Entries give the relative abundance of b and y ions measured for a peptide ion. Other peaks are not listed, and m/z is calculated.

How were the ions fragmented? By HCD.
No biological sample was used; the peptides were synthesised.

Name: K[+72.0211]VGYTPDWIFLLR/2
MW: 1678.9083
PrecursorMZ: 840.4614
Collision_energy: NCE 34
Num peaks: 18
175.119 15 y1
288.203 4 y2
300.192 22 b2
357.213 26 b3
401.287 5 y3
520.277 2 b4
530.303 2 y8++
548.355 9 y4
580.827 1 y9++
621.324 2 b5
661.440 6 y5
847.519 44 y6
962.546 5 y7
1059.599 78 y8
1160.646 32 y9
1323.710 12 y10
1380.731 100 y11
1479.799 12 y12

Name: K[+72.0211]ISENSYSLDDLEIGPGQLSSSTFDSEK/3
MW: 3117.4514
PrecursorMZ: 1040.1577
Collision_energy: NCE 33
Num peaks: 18
147.113 36 y1
201.123 43 b3++
314.207 43 b2
363.187 39 y3
401.239 12 b3
478.214 24 y4
625.283 13 y5
691.825 15 y13++
726.330 21 y6
813.362 26 y7
900.395 20 y8
917.441 22 b16++
987.427 100 y9
1100.511 38 y10
1247.595 17 b23++
1324.590 32 b11
1382.643 59 y13
1439.665 52 y14

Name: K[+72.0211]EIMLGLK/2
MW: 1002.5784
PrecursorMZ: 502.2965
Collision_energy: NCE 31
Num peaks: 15
147.113 50 y1
260.197 21 y2
281.175 1 y5++
317.218 43 y3
330.166 66 b2
402.238 1 y7++
429.244 2 b7++
430.302 27 y4
443.250 29 b3
561.343 41 y5
574.291 8 b4
674.427 100 y6
687.375 1 b5
803.470 55 y7
857.480 2 b7

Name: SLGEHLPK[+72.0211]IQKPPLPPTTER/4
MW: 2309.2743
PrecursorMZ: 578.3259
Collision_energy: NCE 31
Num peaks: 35
175.119 46 y1
201.123 29 b2
258.145 3 b3
302.158 24 y5++
304.162 1 y2
350.685 94 y6++
405.209 2 y3
407.227 10 y7++
467.601 3 b12+++
467.753 10 b8++
499.952 8 b13+++
504.280 29 y9++
506.257 19 y4
524.246 14 b5
524.295 4 b9++
537.647 2 b14+++
588.325 1 b10++
603.310 100 y5
637.330 32 b6
642.039 4 y16+++
652.372 2 b11++
700.362 61 y6
700.898 16 b12++
704.060 7 y18+++
734.383 6 b7
749.425 4 b13++
805.967 67 b14++
813.446 2 y7
837.483 21 y14++
910.499 6 y8
1007.552 14 y9
1047.583 5 b9
1175.642 13 b10
1263.706 1 y11
1303.737 7 b11

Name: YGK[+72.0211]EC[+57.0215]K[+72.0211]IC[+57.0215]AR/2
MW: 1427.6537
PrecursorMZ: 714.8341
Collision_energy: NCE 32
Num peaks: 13
175.119 32 y1
221.092 9 b2
246.156 26 y2
421.208 100 b3
440.212 1 y6++
455.702 1 b6++
550.251 17 b4
633.302 1 y9++
710.281 2 b5
879.418 1 y6
910.398 1 b6
1254.549 1 b9
1265.598 1 y9

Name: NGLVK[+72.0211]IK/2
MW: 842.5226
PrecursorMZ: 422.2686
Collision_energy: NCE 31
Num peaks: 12
147.113 25 y1
172.072 37 b2
260.197 23 y2
280.194 8 y4++
285.156 30 b3
336.736 1 y5++
460.313 59 y3
559.381 100 y4
584.340 1 b5
672.465 13 y5
697.424 1 b6
729.487 21 y6

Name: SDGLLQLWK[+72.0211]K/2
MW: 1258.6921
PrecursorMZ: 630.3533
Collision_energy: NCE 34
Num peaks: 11
147.113 46 y1
203.066 36 b2
260.088 100 b3
347.229 86 y2
373.172 27 b4
533.308 60 y3
646.392 46 y4
774.451 29 y5
887.535 54 y6
1000.619 8 y7
1057.641 9 y8

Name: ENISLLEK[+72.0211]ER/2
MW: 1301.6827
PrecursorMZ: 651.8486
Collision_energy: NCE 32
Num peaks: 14
175.119 52 y1
244.093 71 b2
304.162 4 y2
357.177 19 b3
430.248 1 y6++
500.271 1 b8++
504.278 26 y3
530.306 6 y8++
557.293 3 b5
633.320 50 y4
746.404 67 y5
859.488 49 y6
946.520 100 y7
1059.604 14 y8